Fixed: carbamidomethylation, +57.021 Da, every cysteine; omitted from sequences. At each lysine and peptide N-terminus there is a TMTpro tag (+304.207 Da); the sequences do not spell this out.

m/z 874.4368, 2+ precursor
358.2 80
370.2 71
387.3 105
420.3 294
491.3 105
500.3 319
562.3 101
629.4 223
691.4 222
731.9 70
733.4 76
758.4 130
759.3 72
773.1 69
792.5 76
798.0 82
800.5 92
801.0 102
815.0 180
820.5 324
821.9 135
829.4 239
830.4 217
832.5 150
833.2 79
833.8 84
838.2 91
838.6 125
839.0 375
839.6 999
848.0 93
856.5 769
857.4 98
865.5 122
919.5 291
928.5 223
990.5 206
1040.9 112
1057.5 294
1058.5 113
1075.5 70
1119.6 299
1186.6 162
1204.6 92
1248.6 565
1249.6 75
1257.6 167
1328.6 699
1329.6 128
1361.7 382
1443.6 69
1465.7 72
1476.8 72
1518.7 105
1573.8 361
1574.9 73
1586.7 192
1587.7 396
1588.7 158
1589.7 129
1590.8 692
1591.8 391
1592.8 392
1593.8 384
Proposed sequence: DAAEEVAEELPDR
Confidence: near certain, 99%
Alternatives: nothing close
Matched intensity: 47%; Bond coverage: 11 of 12; Protein: Uncharacterized protein (KY5_2681, A0A291Q7M5); Organism: Streptomyces formicae; Measured neutral mass: 1746.859 Da
Fragment assignments:
370.2,y3-NH3
387.3,y3
420.3,b1
491.3,b2
500.3,y4
562.3,b3
629.4,y5
691.4,b4
758.4,y6
759.3,y6+i
792.5,a5
820.5,b5
829.4,y7
865.5,prec-H2O(2+)
919.5,b6
928.5,y8
990.5,b7
1057.5,y9
1058.5,y9+i
1119.6,b8
1186.6,y10
1248.6,b9
1249.6,b9+i
1257.6,y11
1328.6,y12
1329.6,y12+i
1361.7,b10
1573.8,b12
1574.9,b12+i

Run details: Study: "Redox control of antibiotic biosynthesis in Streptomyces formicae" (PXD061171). Sample organism: Streptomyces formicae. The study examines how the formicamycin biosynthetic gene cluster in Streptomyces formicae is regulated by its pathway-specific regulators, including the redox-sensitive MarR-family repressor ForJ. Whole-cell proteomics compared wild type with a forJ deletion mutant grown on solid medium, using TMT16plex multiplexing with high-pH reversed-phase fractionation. Proteolysis was carried out with trypsin. The peptide ions were fragmented by CID; the mass spectrometer was Orbitrap Eclipse. MS2 resolution: low (0.5 m/z tolerance).